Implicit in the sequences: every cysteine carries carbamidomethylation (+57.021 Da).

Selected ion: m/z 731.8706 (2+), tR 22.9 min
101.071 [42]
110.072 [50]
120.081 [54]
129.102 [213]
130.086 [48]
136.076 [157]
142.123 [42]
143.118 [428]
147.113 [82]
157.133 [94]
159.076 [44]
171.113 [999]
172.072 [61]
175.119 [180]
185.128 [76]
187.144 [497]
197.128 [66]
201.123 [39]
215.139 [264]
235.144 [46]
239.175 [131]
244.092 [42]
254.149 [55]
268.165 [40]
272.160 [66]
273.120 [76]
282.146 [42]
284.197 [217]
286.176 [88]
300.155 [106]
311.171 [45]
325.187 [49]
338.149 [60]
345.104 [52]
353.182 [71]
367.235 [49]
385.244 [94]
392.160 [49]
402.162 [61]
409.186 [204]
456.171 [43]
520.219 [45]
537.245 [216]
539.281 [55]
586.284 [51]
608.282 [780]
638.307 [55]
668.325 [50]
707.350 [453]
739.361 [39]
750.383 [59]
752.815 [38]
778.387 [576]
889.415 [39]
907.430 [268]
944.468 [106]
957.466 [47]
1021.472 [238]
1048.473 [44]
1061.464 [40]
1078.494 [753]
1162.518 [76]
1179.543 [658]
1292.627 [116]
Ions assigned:
175.12	y1
338.15	y2
409.19	y3
537.25	y4
608.28	y5
707.35	y6
778.39	y7
907.43	y8
1021.47	y9
1078.49	y10
1179.54	y11
1292.63	y12
171.11	b2
284.20	b3
385.24	b4
392.16	y3-NH3
520.22	y4-NH3
889.42	y8-H2O
1061.46	y10-NH3
1162.52	y11-NH3
638.31	y12-NH3 2+
367.24	b4-H2O
539.28	b6-NH3
668.33	b7-NH3
739.36	b8-NH3
143.12	a2
157.13	internal-AL-CO
159.08	internal-TG
172.07	internal-GN
185.13	internal-AL
187.14	internal-LT-CO
197.13	internal-LT-H2O
215.14	internal-LT
244.09	internal-NE
254.15	internal-LTG-H2O
268.17	internal-ALT-H2O
272.16	internal-LTG
273.12	internal-TGN
282.15	internal-EAV-H2O
286.18	internal-ALT
300.16	internal-EAV
402.16	internal-TGNE
101.07	imm. Q
Matches:
* VALTGNEAVAQAM(diox)R (confidence 90%)
Mods: dioxidation on M13; Theoretical neutral mass: 1461.7246 Da; Mass error: +1.4 ppm; Intensity explained: 85%; Cleavages seen: 12 of 13; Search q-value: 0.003; Protein match: Pyruvate synthase subunit PorA (porA, F4LRY4); Location: 5-18; Species: Tepidanaerobacter acetatoxydans; Measured neutral mass: 1461.727 Da

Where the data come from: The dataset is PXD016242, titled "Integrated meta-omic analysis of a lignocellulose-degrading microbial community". Conditions of this sample: organism: SEM1b microbial consortium (Ruminiclostridium thermocellum, Coprothermobacter proteolyticus, Methanothermobacter thermautotrophicus and others); material: cells from culture; medium: spruce cellulose medium; time: 23 h. Proteins were cut into peptides with trypsin. Setup: Q Exactive, HCD.